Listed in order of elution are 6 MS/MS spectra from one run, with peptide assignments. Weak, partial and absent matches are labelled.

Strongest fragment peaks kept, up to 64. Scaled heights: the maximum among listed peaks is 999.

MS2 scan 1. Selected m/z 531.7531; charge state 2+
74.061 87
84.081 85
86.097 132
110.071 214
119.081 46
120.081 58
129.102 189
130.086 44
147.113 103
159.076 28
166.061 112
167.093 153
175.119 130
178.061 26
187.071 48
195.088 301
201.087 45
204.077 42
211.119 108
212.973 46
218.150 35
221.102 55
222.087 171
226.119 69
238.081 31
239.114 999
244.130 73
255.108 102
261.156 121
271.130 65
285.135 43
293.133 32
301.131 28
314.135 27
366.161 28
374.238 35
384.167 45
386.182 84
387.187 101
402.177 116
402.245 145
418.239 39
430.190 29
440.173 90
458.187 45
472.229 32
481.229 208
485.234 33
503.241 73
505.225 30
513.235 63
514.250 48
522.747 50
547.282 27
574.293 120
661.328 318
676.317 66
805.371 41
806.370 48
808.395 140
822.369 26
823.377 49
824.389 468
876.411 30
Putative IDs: not identified

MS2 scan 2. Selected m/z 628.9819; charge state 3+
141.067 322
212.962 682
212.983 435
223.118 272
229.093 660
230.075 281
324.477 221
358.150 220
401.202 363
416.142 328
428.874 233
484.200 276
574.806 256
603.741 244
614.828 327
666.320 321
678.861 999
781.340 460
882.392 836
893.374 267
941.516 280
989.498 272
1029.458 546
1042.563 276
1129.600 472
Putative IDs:
* ADNDIGAVSTTGHGESILK [90%]
Modified residues: none
Explained intensity: 27%
Cleavages seen: 6 of 18
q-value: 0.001
Cleavage: one end was not made by the enzyme
Order not fixed by the main ion series: A1-D4, G6-A7, T11-K19
Marked peaks: y9 = 941.52, y10 = 1042.56, y11 = 1129.60, y12(2+) = 614.83, y14(2+) = 678.86, b4 = 416.14

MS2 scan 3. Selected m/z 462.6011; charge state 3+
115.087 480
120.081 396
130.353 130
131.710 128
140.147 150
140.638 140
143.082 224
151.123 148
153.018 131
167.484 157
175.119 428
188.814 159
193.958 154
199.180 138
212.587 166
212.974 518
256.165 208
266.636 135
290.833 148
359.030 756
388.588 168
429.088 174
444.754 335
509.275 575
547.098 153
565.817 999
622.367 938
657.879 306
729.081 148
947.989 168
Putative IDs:
* AALLELW(+15.99)ELRR [70%]
Marked peaks: y1 = 175.12, y6(2+) = 444.75, y7(2+) = 509.28, y8(2+) = 565.82, y9(2+) = 622.37, y10(2+) = 657.88, b2 = 143.08, b3 = 256.17, a2 = 115.09

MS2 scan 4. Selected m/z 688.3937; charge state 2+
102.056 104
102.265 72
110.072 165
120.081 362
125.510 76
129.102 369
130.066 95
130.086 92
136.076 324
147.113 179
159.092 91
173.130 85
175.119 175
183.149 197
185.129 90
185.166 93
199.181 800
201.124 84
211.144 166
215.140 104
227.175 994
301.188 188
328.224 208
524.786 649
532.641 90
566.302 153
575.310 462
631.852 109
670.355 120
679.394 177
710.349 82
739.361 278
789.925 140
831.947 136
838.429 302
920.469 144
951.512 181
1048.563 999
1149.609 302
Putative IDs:
* ILTPLVSLDTPGK with a sodium ion in place of a proton (+21.982 Da) (unlocalised) [90%]
Marked peaks: y1 = 147.11, y3 = 301.19, y7 = 739.36, y8 = 838.43, y9 = 951.51, y10 = 1048.56, y10(2+) = 524.79, y11 = 1149.61, y11(2+) = 575.31, y12(2+) = 631.85, b2 = 227.18, b3 = 328.22, y1-H2O = 129.10, y1-NH3 = 130.09, y11-H2O(2+) = 566.30, a2 = 199.18, precursor-H2O(2+) = 679.39, internal SL-CO = 173.13, internal PL-CO = 183.15, internal SL = 201.12, internal PL = 211.14, internal LT = 215.14

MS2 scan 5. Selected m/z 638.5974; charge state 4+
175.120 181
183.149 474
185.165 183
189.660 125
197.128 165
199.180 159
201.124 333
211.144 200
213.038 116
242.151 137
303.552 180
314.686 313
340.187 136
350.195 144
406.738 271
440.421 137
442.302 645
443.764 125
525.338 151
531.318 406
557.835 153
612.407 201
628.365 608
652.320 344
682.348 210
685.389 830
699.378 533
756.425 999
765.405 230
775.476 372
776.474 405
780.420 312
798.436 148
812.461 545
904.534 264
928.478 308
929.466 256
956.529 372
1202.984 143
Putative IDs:
* KLASQGNLPLEEWQSLAGPPSSKL isolated at M+1 [90%]
Modified residues: none
Explained intensity: 55%
Cleavages seen: 7 of 23
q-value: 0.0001
Order not fixed by the main ion series: K1-N7, P9-Q14, S15-L16, P20-L24
Marked peaks: y5 = 531.32, y6 = 628.37, y6(2+) = 314.69, y7 = 685.39, y8 = 756.43, y10 = 956.53, b7 = 699.38, b7(2+) = 350.20, b8 = 812.46, b8(2+) = 406.74, b7-NH3 = 682.35, internal LP-CO = 183.15, internal SL = 201.12, internal LP = 211.14, internal LAG = 242.15, internal PLE = 340.19

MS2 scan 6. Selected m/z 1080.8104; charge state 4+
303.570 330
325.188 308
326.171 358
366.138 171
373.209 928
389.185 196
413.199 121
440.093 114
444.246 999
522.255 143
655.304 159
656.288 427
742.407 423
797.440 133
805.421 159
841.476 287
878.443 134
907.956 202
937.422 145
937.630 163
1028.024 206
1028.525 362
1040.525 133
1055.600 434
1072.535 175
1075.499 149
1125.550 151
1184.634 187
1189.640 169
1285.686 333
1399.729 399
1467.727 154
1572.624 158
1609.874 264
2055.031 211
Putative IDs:
* C(+71.04)ITSLNEDLTVHGFIVQLPLDSENPINTETLVNAIAPEK isolated at M+1 [50%]
* C(+71.04)ITSLN(+0.98)EDLTVHGFIVQLPLDSENPINTETLVNAIAPEK [30%]
* C(+71.04)ITSLNEDLTVHGFIVQLPLDSEN(+0.98)PINTETLVNAIAPEK [5%]
The extra dalton could be deamidation or an isotope peak.
Marked peaks for the leading candidate: y3 = 373.21, y4 = 444.25, y7 = 742.41, y8 = 841.48, y10 = 1055.60, y11 = 1184.63, y12 = 1285.69, y13 = 1399.73, y15 = 1609.87, y22(2+) = 1189.64, b3 = 389.19, b18 = 2055.03, b18(2+) = 1028.02, internal NPI = 325.19, internal PLD = 326.17, internal PLDS = 413.20, internal PLDSEN = 656.29, b18(2+) isotope = 1028.53

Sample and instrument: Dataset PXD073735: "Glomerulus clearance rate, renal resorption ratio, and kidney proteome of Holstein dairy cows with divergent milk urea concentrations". Source organism: Bos taurus. Sample details: strain: German Holstein; material: kidney cortex and medulla; medium: total mixed ration, 15% crude protein. The protein sample was treated with trypsin for digestion. The instrument used was Q Exactive HF.